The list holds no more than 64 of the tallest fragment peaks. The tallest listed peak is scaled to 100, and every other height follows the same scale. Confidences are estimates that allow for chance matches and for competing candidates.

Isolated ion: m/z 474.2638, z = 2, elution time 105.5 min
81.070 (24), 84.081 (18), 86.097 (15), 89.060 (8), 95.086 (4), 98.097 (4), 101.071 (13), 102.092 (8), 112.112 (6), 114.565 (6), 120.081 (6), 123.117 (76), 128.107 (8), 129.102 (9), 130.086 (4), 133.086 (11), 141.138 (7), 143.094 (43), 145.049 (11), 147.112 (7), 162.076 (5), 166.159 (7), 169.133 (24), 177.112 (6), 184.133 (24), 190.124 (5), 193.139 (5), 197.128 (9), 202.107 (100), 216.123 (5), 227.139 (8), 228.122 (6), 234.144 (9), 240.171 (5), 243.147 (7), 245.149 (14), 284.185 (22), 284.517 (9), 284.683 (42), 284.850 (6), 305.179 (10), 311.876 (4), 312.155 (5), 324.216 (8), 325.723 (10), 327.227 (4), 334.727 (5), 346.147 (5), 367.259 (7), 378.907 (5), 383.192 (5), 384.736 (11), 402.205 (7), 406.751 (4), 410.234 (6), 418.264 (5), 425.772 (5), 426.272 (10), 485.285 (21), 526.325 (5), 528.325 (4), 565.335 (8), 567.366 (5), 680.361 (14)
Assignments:
- 147.112: y1 +K
- 418.264: y4 +SAI
- 565.335: y5 +F
- 680.361: y6 +D
- 197.128: b2 +PV
- 383.192: b4 +AD
- 129.102: y1-H2O
- 130.086: y1-NH3
- 169.133: a2
- 240.171: a3
- 84.081: Imm-K-NH3
- 86.097: Imm-L/I
- 120.081: Imm-F
Best hit: PVADFSAIK, probability 80%
Observed mass: 946.513 Da

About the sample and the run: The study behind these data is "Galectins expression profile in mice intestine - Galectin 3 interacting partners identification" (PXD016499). Sampled organism(s): Mus musculus. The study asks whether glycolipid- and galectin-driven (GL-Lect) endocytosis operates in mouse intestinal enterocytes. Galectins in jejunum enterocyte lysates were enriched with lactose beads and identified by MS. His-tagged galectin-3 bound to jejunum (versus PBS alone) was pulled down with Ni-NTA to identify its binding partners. The digestion used trypsin. Ions fragmented via HCD.